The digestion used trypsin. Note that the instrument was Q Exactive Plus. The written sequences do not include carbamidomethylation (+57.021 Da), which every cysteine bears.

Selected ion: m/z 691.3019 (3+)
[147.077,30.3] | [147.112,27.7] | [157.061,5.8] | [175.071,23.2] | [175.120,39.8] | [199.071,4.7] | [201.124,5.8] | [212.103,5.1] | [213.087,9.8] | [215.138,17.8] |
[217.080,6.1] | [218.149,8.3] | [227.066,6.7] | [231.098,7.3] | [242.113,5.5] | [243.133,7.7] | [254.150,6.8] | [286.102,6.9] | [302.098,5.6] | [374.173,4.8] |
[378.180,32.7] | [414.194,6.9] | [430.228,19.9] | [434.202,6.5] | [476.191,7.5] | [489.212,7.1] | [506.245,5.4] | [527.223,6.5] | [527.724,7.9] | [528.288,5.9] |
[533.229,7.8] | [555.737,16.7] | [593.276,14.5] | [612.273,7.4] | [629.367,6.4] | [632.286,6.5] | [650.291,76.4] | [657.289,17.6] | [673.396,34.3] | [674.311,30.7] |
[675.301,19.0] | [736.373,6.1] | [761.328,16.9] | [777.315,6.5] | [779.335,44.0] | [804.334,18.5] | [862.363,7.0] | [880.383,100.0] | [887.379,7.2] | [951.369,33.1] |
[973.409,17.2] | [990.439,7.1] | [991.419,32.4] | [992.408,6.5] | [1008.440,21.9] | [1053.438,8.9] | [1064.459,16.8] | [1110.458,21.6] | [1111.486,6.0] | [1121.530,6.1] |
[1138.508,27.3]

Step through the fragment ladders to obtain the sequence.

With a charge of 3+, the precursor at m/z 691.3019 amounts to 2070.884 Da as a neutral molecule.

Take water plus a proton (19.018) as the start and read the y series from the C-terminus:
y1 147.112: +128.094 = K
y2 218.149: +71.037 = A
y3 378.180: +160.031 = C(+57.02)
y4 506.245: +128.065 = Q
y5 593.276: +87.031 = S
y6 650.291: +57.015 = G
y7 779.335: +129.044 = E
y8 880.383: +101.048 = T
y9 1008.440: +128.057 = Q
y10 1121.530: +113.090 = L/I
Beyond the last y ion, up to the whole peptide (MH+): 950.36 = residues left unassigned

Here is the b series, read from the N-terminus and starting from a proton (1.007):
b2 175.071: +174.064 = a gap consistent with S + S
b? 675.301: +500.230 = residues left unassigned
b? 804.334: +129.033 = E
b? 951.369: +147.035 = M(+15.99)
b? 1064.459: +113.090 = L/I

These singly charged ions give only part of the sequence: {174.064}{500.230}EM(+15.99)LQTEGSQCAK. L stands for leucine or isoleucine, which have the same mass.

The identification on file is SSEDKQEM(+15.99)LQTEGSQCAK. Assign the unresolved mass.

SS accounts for the 174.064 gap (calc. 174.064).
EDKQ accounts for the 500.230 gap (calc. 500.223).
Whole peptide: calculated 2070.883 Da, measured 2070.884.

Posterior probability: 99%
Fragment ions:
147.08 a2
147.11 y1
157.06 b2-H2O
175.07 b2
199.07 int SE-H2O
201.12 y2-NH3
213.09 int TE-H2O
217.08 int SE
218.15 y2
231.10 int TE
286.10 b3-H2O
378.18 y3
476.19 b8++
489.21 y4-NH3
506.25 y4
593.28 y5
632.29 y6-H2O
650.29 y6
657.29 b6-H2O
675.30 b6
761.33 y7-H2O
779.34 y7
804.33 b7
862.36 y8-H2O
880.38 y8
887.38 b8-CH4SO
951.37 b8
990.44 y9-H2O
991.42 y9-NH3
1008.44 y9
1064.46 b9
1121.53 y10